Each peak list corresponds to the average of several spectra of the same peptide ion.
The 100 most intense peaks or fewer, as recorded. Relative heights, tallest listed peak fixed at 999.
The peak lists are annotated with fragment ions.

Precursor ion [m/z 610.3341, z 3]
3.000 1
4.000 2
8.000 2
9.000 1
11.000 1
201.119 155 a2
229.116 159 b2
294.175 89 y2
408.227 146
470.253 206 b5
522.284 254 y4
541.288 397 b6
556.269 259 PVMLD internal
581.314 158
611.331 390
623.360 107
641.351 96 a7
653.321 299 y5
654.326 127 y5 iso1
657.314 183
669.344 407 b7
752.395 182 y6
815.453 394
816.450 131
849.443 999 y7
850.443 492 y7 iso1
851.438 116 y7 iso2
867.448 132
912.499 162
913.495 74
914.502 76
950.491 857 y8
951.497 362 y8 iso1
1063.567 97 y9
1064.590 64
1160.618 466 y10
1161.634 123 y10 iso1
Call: DLIGAAQPITPVMLDFK
ID confidence: near certain
Formula: C84H137N19O24S; Share of listed intensity explained: 75%; Cleavages seen: 11 of 16

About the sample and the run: The origin of the sample is Zea mays. Fragmentation: CID.